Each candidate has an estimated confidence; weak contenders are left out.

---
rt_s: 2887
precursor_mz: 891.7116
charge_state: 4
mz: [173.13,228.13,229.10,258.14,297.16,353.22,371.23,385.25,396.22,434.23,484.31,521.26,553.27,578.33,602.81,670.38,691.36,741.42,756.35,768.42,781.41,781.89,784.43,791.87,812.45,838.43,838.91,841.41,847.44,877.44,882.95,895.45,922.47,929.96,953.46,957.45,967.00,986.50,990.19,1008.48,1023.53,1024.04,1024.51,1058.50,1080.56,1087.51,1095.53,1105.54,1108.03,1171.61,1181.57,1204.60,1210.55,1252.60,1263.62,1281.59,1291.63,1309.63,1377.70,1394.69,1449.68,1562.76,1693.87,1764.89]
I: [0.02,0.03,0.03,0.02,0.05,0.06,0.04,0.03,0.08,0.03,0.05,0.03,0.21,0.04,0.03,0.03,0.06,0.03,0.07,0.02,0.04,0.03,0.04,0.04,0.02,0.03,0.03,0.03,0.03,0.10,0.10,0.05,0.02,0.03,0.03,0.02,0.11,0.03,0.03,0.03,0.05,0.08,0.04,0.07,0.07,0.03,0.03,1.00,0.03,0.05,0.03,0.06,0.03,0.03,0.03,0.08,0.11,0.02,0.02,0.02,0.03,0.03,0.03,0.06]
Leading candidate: AVSLLN(deam)AAAGN(deam)GIAHTMVAPALNLSVPMWGLSGTEK (confidence 0.95)
Chemical formula: C157H255N41O49S2 | Monoisotopic mass: 3562.8164 Da | Error: +0.3 ppm | Intensity explained: 73% | Bonds covered: 19 of 35 | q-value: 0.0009 | Protein: Uncharacterized protein (FEAC_24950, A0A0D8FU75) | Position in protein: 127-162 | Neutral mass: 3562.817 Da | Order not shown by the fragments: A1-S3, N6-A7, G10-V18, P20-A21, G30-L31, G33-K36
Peak identities: internal LN 228.13, internal PM 229.10, b3 258.14, b4-H2O 353.22, b4 371.23, internal PALN 396.22, y4 434.23, b5 484.31, y5 521.26, y10(2+) 553.27, y11(2+) 602.81, b7 670.38, y7 691.36, b8 741.42, b9 812.45, b18-H2O(2+) 838.43, b18-NH3(2+) 838.91, b18(2+) 847.44, y8 877.44, b19(2+) 882.95, b20-H2O(2+) 922.47, b21(2+) 967.00, y9 1008.48, b22(2+) 1023.53, b22(2+) iso1 1024.04, b12-NH3 1024.51, b23(2+) 1080.56, y10-H2O 1087.51, y10 1105.54, b25-H2O(2+) 1171.61, y11 1204.60, y12 1291.63, b18 1693.87, b19 1764.89

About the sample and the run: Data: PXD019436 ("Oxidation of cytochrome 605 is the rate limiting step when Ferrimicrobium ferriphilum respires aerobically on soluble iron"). In terms of species, the sample is from Ferrimicrobium acidiphilum DSM 19497. The study asks which respiratory proteins let the acidophilic actinobacterium Ferrimicrobium acidiphilum oxidise extracellular ferrous iron, combining in situ absorbance kinetics on intact cells with genomic and proteomic analysis. For the proteome, a single cell pellet was digested and fractionated offline into 12 fractions, each analysed by LC-MS/MS. Sample conditions: strain: DSM 19497; material: cells. The proteins were cleaved with trypsin. Recorded with HCD fragmentation (instrument: Orbitrap Fusion).